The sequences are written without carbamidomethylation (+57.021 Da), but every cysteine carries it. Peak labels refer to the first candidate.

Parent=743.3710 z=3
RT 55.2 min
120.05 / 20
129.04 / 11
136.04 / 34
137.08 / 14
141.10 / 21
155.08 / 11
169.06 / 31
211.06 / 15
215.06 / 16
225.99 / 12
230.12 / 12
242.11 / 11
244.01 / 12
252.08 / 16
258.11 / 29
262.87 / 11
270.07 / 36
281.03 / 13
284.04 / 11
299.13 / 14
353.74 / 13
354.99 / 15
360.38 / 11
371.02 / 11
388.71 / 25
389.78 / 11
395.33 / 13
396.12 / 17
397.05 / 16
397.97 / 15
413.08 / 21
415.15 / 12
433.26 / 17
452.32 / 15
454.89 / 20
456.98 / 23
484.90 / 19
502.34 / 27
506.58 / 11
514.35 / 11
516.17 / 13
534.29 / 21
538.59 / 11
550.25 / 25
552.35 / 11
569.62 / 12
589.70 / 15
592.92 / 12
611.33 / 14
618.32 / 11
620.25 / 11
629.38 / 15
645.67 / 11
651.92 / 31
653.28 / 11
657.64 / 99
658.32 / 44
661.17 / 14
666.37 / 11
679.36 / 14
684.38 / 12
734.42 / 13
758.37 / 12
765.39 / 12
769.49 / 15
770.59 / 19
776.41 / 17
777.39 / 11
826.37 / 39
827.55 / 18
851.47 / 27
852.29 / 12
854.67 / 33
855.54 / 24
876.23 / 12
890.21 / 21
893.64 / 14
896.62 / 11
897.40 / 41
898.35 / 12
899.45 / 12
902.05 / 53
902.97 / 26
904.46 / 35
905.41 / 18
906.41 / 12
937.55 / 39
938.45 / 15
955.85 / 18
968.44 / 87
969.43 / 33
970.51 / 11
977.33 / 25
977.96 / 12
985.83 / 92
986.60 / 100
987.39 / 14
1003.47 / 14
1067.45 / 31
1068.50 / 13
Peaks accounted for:
y1	155.08
y4	550.25
y5	679.36
y6	826.37
y7	897.40
y8	968.44
y9	1067.45
y14²⁺	851.47
y15²⁺	902.05
y16²⁺	937.55
y17²⁺	985.83
b3	258.11
b9	904.46
b13²⁺	666.37
a3	230.12
y17³⁺ or b13-H2O²⁺	657.64
imm F	120.05
imm Y	136.04
y6 isotope	827.55
y7 isotope	898.35
b9 isotope	905.41
y8 isotope	969.43
y9 isotope	1068.50
Putative peptide: SGIPATYTLEQVAAFEHEEK(+8)
Estimated confidence: near certain, 99%
PTMs: a heavy SILAC label on K20
Formula: C93[13C]6H150N22[15N]2O34
Theoretical neutral mass: 2227.0888 Da
Error: +1.1 ppm
Share of listed intensity explained: 38%
Bond coverage: 12 of 19
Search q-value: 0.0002
Taxon: Saccharomyces cerevisiae
Neutral mass: 2227.091 Da
Stretches of unproven order: S1-I3, Y7-L9, E10-Q11, H17-E19

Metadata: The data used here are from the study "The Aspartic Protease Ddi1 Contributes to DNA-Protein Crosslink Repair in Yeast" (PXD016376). This one is from Saccharomyces cerevisiae. Sample details: material: chromatin fraction. Protease used: trypsin. MS2 spectra: HCD, acquired on Orbitrap Fusion. Fragment m/z values are accurate only to about 0.5.